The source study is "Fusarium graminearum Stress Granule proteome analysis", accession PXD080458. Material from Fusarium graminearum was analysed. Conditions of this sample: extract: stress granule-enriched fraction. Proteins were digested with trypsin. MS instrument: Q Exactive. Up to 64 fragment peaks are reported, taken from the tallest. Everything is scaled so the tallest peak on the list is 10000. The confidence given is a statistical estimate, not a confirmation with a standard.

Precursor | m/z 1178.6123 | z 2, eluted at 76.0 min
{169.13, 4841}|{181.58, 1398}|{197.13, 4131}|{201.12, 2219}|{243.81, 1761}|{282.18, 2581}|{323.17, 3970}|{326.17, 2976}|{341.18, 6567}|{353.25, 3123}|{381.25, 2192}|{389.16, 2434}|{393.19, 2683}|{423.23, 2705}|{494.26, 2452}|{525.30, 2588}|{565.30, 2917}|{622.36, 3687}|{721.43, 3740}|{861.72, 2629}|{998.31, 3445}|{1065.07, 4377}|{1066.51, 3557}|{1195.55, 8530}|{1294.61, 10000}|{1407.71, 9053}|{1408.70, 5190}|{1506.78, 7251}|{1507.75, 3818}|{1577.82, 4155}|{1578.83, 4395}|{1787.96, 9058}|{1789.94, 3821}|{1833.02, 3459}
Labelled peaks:
ion	m/z
internal PV-CO	169.13
internal PV	197.13
a2	201.12
internal PIA	282.18
b3	326.17
internal PVGS	341.18
internal PIAV	381.25
y3	423.23
y4	494.26
y5	565.30
y10	1066.51
y11	1195.55
y12	1294.61
y13	1407.71
y14	1506.78
b16	1577.82
b16 13C	1578.83
y17	1787.96
Candidates, best first:
1. DIPVGSPIAVLVEEGTDVAAFEK, probability 99%
Molecular formula: C106H170N24O36
Calculated monoisotopic mass: 2355.2210 Da
Matched intensity: 63%
Backbone bonds with an ion: 11 of 22
From protein: Acetyltransferase component of pyruvate dehydrogenase complex (FUG_LOCUS416559, A0A2H3GBH7)
Residues: 101-123
Order not fixed by the main ion series: D1-P3, V4-S6, P7-A9, E14-T16, D17-V18, F21-K23